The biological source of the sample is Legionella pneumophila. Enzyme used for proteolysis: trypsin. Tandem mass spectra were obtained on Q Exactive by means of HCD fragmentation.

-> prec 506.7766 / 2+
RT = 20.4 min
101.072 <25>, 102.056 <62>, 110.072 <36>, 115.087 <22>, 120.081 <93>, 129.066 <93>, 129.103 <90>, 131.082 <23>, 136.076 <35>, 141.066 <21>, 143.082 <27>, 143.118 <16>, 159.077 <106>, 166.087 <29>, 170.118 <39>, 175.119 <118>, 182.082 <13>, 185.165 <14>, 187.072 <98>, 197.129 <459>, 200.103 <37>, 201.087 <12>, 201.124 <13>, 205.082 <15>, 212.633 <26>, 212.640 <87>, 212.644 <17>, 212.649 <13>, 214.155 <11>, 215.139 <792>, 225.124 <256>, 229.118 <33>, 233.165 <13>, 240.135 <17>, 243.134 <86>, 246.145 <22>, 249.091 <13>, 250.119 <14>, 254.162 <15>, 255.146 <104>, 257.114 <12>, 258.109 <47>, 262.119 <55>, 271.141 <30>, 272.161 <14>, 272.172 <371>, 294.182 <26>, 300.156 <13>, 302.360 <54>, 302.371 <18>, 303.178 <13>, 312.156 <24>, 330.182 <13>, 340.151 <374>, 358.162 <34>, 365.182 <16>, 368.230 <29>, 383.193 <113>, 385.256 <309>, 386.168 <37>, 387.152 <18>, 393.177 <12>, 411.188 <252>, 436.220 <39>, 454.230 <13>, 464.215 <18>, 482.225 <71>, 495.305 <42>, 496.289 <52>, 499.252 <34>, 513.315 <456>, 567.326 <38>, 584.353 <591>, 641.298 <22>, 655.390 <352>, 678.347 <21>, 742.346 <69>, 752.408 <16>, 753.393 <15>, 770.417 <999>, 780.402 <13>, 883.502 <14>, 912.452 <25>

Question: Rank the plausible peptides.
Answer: EIDAAQLPR
Confidence: 0.99

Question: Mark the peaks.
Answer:
imm. Q	101.072
a1+	102.056
internal AA-CO	115.087
internal AA	143.082
internal DA-CO	159.077
y1+	175.119
internal DA	187.072
internal AQ	200.103
internal ID-CO	201.124
a2+	215.139
b2-H2O+	225.124
internal ID	229.118
b2+	243.134
y2-H2O+	254.162
y2-NH3+	255.146
internal DAA	258.109
internal AAQ	271.141
y2+	272.172
internal IDA	300.156
b3-H2O+	340.151
b3+	358.162
y3-NH3+	368.230
y3+	385.256
internal DAAQ	386.168
b4-H2O+	411.188
b5-H2O+	482.225
y4-H2O+	495.305
y4-NH3+	496.289
y4+	513.315
y5-NH3+	567.326
y5+	584.353
y6+	655.390
y7-H2O+	752.408
y7-NH3+	753.393
y7+	770.417
y8+	883.502

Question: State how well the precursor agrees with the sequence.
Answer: theoretical_mz=506.7747; error=+3.7 ppm.

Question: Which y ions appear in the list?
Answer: y1, y2, y3, y4, y5, y6, y7 and y8.

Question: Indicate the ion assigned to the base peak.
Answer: Identity of m/z 770.417: y7+ - the last 7 residues (DAAQLPR), charge 1+.